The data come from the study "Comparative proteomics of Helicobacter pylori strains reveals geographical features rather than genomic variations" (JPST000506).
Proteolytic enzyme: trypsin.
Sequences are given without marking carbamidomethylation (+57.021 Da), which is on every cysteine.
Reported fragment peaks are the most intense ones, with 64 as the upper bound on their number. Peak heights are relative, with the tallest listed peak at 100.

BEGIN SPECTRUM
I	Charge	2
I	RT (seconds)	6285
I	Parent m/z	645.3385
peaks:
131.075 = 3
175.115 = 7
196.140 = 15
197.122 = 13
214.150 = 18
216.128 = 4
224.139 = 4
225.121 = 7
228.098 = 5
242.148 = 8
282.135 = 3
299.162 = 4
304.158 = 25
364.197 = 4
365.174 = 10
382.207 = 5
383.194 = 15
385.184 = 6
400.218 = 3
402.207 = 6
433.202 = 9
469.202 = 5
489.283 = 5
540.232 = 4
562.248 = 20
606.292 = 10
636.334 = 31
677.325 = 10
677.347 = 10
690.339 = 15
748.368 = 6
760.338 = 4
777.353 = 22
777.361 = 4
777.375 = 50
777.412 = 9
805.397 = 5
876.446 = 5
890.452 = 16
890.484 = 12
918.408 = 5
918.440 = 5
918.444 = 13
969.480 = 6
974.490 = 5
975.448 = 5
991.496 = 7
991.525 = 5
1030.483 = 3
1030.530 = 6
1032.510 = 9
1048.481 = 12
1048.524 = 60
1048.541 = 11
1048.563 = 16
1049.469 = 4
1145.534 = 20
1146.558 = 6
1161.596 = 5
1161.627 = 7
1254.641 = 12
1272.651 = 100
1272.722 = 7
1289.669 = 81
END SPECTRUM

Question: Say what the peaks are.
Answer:
- y1+, 175.115
- y2+, 304.158
- y3+, 433.202
- y4+, 562.248
- y5+, 690.339
- y6+, 777.375
- y7+, 890.452
- y8+, 991.496
- y9+, 1048.524
- y10+, 1161.596
- b2+, 242.148
- b4+, 400.218
- y6-NH3+, 760.338
- y8-NH3+, 974.490
- y9-H2O+, 1030.530
- b2-H2O+, 224.139
- b2-NH3+, 225.121
- b4-H2O+, 382.207
- b4-NH3+, 383.194
- b9-NH3+, 969.480
- a2+, 214.150
- precursor-H2O++, 636.334
- precursor+, 1289.669

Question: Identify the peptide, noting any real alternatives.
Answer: QLGTISKEEER
Match confidence: high
Other contenders: none close

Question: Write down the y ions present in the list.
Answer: y1, y2, y3, y4, y5, y6, y7, y8, y9 and y10.

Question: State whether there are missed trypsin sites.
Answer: Total missed: 1 (after K7).